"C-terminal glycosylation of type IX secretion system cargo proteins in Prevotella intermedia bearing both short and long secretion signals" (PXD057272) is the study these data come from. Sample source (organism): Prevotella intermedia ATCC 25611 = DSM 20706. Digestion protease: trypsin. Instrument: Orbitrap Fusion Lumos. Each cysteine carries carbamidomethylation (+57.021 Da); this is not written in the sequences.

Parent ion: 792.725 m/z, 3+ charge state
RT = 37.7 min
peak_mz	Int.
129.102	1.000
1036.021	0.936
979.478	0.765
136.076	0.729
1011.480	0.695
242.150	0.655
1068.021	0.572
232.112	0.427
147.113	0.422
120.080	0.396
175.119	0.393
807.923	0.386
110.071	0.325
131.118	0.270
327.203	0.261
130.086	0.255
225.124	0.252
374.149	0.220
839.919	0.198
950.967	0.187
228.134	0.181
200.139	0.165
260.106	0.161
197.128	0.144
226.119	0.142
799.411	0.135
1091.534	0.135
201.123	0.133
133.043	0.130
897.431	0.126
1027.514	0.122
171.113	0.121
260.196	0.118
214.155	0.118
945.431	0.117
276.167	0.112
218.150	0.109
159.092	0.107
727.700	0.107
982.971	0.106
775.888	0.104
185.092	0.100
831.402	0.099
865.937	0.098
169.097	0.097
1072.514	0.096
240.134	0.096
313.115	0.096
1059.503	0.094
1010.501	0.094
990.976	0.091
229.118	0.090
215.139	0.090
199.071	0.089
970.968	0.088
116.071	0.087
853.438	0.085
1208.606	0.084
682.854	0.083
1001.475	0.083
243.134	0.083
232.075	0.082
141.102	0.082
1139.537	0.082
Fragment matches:
mz,ion
175.119,y(1) +R
682.854,y(12)^2+
775.888,y(13)^2+ +W
839.919,y(14)^2+ +Q
897.431,y(15)^2+ +D
982.971,y(17)^2+ +GN
1011.480,y(18)^2+ +G
1068.021,y(19)^2+ +L
242.150,b(2) +LQ
807.923,y(14)-64^2+
831.402,y(14)-17^2+
950.967,y(17)-64^2+
979.478,y(18)-64^2+
1036.021,y(19)-64^2+
1059.503,y(19)-17^2+
225.124,b(2)-17
214.155,a(2)
228.134,internal-LGG
159.092,imm(W)
Candidate peptides: {"LQLGGNDQWGNM(+15.99)TTGTELIRR": 0.90}
Modified residues: oxidation on M12
Theoretical neutral mass: 2375.1652 Da
Matched intensity: 43%
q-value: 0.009
Protein match: Tyrosine--tRNA ligase (tyrS, A0A2D3LHY2)
Position in protein: 192-212
Precursor neutral mass: 2375.153 Da